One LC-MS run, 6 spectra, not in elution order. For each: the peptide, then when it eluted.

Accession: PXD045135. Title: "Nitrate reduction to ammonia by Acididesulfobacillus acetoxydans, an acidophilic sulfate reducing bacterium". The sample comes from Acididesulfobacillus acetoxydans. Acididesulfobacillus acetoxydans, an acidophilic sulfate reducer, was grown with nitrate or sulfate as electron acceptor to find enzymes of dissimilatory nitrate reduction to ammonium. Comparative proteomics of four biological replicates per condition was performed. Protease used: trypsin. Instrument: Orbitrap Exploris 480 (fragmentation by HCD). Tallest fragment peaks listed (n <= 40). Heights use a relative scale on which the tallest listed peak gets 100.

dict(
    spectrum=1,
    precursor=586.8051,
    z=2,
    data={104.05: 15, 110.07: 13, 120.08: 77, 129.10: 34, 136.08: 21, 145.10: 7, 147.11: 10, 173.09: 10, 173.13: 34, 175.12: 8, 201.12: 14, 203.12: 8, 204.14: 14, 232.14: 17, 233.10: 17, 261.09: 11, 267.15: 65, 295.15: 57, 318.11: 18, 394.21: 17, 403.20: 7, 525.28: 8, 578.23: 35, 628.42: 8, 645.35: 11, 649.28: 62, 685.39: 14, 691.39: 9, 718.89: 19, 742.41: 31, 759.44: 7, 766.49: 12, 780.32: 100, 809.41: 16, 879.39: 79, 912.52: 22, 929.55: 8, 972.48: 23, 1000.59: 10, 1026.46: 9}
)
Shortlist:
#1 MEGLGPGDVLGK 0.99
Annotation: immonium M at 104.05; y(1)-H2O at 129.10; y(1) at 147.11; y(2) at 204.14; a(2) at 233.10; b(2) at 261.09; b(3) at 318.11; y(7) at 685.39; y(8) at 742.41; y(10) at 912.52
tR = 24.5 min

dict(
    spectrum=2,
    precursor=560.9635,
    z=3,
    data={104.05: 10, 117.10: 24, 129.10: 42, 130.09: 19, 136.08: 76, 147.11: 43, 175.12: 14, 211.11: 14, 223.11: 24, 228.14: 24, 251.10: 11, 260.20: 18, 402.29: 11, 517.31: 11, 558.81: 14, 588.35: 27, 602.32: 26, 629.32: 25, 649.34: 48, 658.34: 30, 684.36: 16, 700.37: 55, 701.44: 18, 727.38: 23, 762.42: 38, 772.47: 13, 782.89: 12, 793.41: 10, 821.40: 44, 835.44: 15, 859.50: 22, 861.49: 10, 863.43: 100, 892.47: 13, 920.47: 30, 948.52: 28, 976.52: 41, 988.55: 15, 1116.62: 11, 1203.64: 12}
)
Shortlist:
#1 VQSYSGAESAIADKVR 0.99
Annotation: immonium Y at 136.08; y(1) at 175.12; b(2)-NH3 at 211.11; b(2) at 228.14; y(3) at 402.29; y(4) at 517.31; y(11)^2 at 558.81; y(5) at 588.35; y(12)^2 at 602.32; y(6) at 701.44; y(14)^2 at 727.38; y(7) at 772.47; y(15)-NH3^2 at 782.89; y(8) at 859.50; y(9) at 988.55; y(11) at 1116.62; y(12) at 1203.64
Probable co-eluting peptide: LREAGMYVIGMGEKK (3+), giving y(1) at 147.11; y(6) at 649.34; b(6) at 658.34; b(7) at 821.40; y(8) at 861.49; b(8) at 920.47
tR = 19.1 min

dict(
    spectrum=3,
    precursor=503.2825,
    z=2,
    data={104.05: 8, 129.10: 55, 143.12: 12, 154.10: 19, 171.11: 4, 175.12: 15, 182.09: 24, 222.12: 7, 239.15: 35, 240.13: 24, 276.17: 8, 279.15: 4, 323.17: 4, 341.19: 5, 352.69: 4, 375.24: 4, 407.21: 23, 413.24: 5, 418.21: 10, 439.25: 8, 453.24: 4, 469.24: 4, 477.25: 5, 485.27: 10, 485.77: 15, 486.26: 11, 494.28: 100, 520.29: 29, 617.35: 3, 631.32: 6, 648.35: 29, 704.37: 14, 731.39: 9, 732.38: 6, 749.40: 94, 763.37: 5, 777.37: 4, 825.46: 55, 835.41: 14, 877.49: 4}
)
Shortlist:
#1 QKTQLMTR 0.99
Annotation: immonium M at 104.05; y(1) at 175.12; b(2)-H2O at 239.15; b(2)-NH3 at 240.13; y(2) at 276.17; b(3)-NH3 at 341.19; y(3) at 407.21; y(7)^2 at 439.25; b(4)-NH3 at 469.24; precursor-H2O^2 at 494.28; y(4) at 520.29; y(5)-NH3 at 631.32; y(5) at 648.35; y(6)-H2O at 731.39; y(6)-NH3 at 732.38; y(6) at 749.40; y(7) at 877.49
tR = 6.1 min

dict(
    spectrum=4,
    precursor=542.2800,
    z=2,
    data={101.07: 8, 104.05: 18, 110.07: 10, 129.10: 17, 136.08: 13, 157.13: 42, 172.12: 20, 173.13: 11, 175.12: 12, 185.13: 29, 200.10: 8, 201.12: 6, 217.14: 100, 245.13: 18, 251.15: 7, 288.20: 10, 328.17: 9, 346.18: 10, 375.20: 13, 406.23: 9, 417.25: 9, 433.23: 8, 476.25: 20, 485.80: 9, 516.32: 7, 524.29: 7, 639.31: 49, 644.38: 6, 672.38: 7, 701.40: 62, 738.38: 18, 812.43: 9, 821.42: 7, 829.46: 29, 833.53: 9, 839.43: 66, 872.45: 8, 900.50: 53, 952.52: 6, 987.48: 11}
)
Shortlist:
#1 MITVYTGNGK 0.99
Annotation: immonium M at 104.05; y(1)-H2O at 129.10; immonium Y at 136.08; int. TV-CO at 173.13; int. TV at 201.12; a(2) at 217.14; b(2) at 245.13; b(3)-H2O at 328.17; b(3) at 346.18; y(4) at 375.20; y(5) at 476.25; y(6) at 639.31; y(7) at 738.38; y(8)-H2O at 821.42; y(8) at 839.43; y(9) at 952.52
Probable co-eluting peptide: ALAQGQVELR (2+), giving y(1) at 175.12; b(2) at 185.13; y(2) at 288.20; y(3) at 417.25; y(4) at 516.32; y(5) at 644.38; y(6) at 701.40; y(7) at 829.46; y(8) at 900.50
tR = 15.3 min

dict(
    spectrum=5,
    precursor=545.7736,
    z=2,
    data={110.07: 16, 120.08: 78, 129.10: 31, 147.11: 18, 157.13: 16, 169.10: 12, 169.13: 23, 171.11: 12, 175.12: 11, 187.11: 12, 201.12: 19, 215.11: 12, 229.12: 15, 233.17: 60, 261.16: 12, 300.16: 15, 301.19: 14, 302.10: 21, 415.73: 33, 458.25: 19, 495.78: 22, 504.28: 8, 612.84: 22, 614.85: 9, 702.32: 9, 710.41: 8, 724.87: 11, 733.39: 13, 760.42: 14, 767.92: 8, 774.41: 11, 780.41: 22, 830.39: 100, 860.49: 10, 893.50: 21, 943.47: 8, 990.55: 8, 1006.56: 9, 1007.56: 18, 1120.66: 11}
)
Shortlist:
#1 FLGAEDWPR 0.99
Annotation: immonium F at 120.08; y(1) at 175.12; a(2) at 233.17; b(2) at 261.16; y(3) at 458.25; y(5) at 702.32; y(7) at 830.39; y(8) at 943.47
tR = 27.6 min

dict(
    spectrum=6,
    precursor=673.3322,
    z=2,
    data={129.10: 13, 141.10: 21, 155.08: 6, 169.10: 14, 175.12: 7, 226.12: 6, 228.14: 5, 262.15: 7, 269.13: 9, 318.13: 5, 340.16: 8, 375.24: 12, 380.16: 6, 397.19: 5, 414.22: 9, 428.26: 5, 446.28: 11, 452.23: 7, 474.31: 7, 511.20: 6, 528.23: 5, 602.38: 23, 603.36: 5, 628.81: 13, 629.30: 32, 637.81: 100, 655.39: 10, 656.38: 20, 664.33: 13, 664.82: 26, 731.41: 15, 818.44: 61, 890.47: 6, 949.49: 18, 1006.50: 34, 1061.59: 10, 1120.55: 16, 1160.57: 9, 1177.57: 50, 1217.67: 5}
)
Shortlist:
#1 APGNGMSEGAVLSR 0.99
Annotation: a(2) at 141.10; int. PG at 155.08; b(2) at 169.10; y(1) at 175.12; b(3) at 226.12; int. GAV at 228.14; y(2) at 262.15; int. PGN at 269.13; b(4) at 340.16; y(3) at 375.24; b(5)-NH3 at 380.16; b(5) at 397.19; y(4) at 474.31; b(6)-NH3 at 511.20; b(6) at 528.23; y(13)-H2O^2 at 628.81; y(13)-NH3^2 at 629.30; y(13)^2 at 637.81; precursor-H2O^2 at 664.33; precursor-NH3^2 at 664.82; y(7) at 731.41; y(8) at 818.44; y(9) at 949.49; y(10) at 1006.50; y(11) at 1120.55; y(12) at 1177.57
tR = 15.2 min